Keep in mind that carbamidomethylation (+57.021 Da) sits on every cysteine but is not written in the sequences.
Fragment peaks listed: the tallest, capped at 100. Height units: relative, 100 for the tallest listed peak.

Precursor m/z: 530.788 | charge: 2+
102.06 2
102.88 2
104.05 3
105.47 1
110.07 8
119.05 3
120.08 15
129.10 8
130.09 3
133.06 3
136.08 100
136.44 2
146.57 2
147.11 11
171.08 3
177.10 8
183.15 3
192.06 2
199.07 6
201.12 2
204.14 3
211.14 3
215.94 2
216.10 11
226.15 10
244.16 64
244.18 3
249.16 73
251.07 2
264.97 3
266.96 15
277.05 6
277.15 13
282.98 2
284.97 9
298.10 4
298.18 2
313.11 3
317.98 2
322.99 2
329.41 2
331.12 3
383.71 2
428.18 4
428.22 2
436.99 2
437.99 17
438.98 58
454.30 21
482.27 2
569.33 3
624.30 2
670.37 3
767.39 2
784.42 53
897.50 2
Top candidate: YINTDPIPK
Chance of being right: 0.99
Modified residues: none
Elemental formula: C49H77N11O15
Theoretical neutral mass: 1059.5601 Da
Explained intensity: 67%
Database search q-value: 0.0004
Identified fragments:
129.10 y1-18
130.09 y1-17
136.08 immonium Y
147.11 y1
183.15 int PI-28
211.14 int PI
216.10 int NT
226.15 y2-18
244.16 y2
249.16 a2
277.15 b2
313.11 int NTD-18
331.12 int NTD
383.71 y7-18^2
428.18 int NTDP
454.30 y4
569.33 y5
670.37 y6
767.39 y7-17
784.42 y7
897.50 y8

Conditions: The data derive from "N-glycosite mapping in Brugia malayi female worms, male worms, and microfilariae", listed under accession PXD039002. Origin (species): Brugia malayi. The sample: material: whole worms; time: adult female; treatment: PNGase F deglycosylation in 18O water; extract: total tryptic peptides (no enrichment). Cleaved with trypsin. Spectra from Q Exactive, fragmentation method HCD.